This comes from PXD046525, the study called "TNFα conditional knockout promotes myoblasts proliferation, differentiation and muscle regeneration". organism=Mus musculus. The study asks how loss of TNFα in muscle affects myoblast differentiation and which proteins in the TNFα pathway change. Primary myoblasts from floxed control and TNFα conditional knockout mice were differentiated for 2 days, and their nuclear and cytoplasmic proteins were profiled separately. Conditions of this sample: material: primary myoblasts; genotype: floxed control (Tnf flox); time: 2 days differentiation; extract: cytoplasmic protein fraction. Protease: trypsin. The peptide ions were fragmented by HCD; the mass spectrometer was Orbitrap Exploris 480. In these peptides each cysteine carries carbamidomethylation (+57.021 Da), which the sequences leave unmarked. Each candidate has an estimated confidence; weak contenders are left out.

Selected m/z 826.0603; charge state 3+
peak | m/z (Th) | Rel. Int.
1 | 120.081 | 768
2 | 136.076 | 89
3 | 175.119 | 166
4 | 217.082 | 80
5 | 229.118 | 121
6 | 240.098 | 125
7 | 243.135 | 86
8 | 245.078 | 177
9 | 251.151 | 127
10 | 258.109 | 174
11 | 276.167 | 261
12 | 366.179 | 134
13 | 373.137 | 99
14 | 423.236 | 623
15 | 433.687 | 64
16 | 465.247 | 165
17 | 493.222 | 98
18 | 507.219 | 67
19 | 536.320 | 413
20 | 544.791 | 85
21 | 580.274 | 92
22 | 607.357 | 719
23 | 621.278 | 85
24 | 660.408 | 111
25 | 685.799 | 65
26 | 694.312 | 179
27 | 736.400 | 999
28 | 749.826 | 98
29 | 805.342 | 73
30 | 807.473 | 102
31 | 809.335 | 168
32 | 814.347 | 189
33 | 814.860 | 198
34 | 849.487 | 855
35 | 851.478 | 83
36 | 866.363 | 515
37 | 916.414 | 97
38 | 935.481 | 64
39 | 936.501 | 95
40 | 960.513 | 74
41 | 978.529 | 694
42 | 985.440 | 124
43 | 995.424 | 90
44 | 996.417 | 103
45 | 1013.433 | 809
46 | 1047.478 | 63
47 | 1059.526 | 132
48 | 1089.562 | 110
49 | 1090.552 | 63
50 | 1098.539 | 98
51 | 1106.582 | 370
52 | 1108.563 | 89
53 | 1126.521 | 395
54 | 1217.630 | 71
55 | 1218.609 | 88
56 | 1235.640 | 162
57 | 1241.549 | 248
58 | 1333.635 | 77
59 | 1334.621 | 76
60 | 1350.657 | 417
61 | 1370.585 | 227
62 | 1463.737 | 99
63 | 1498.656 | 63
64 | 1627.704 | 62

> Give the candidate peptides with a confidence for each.
LHDVN(+0.98)NDGFLDEQELEALFTR
ID confidence: 0.85
Could also be: LHDVNN(+0.98)DGFLDEQELEALFTR [0.15]

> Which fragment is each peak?
| m/z | ion |
|---|---|
| 175.119 | y_1 |
| 276.167 | y_2 |
| 423.236 | y_3 |
| 536.320 | y_4 |
| 607.357 | y_5 |
| 736.400 | y_6 |
| 849.487 | y_7 |
| 978.529 | y_8 |
| 1106.582 | y_9 |
| 1235.640 | y_10 |
| 1350.657 | y_11 |
| 1463.737 | y_12 |
| 251.151 | b_2 |
| 366.179 | b_3 |
| 465.247 | b_4 |
| 580.274 | b_5 |
| 694.312 | b_6 |
| 809.335 | b_7 |
| 866.363 | b_8 |
| 433.687 | b_8^2 |
| 1013.433 | b_9 |
| 507.219 | b_9^2 |
| 1126.521 | b_10 |
| 1241.549 | b_11 |
| 621.278 | b_11^2 |
| 1370.585 | b_12 |
| 685.799 | b_12^2 |
| 1498.656 | b_13 |
| 749.826 | b_13^2 |
| 1627.704 | b_14 |
| 814.347 | b_14^2 |
| 960.513 | y_8-H2O |
| 1089.562 | y_9-NH3 |
| 544.791 | y_9-H2O^2 |
| 1217.630 | y_10-H2O |
| 1218.609 | y_10-NH3 |
| 1333.635 | y_11-NH3 |
| 1047.478 | y_18-NH3^2 |
| 995.424 | b_9-H2O |
| 996.417 | b_9-NH3 |
| 805.342 | b_14-H2O^2 |
| 985.440 | a_9 |
| 217.082 | internal DE-CO |
| 229.118 | internal LD |
| 240.098 | internal EQ-H2O |
| 243.135 | internal EL |
| 245.078 | internal DE |
| 258.109 | internal EQ |
| 373.137 | internal DEQ |
| 120.081 | F immonium |

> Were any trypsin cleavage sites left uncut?
No.

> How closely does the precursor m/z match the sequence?
Calculation gives m/z 826.0591, hence an error of +1.5 ppm.

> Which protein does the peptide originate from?
Nucleobindin-2 (Nucb2, P81117), residues 252 to 272.

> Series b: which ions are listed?
b2, b3, b4, b5, b6, b7, b8, b9, b10, b11, b12, b13 and b14.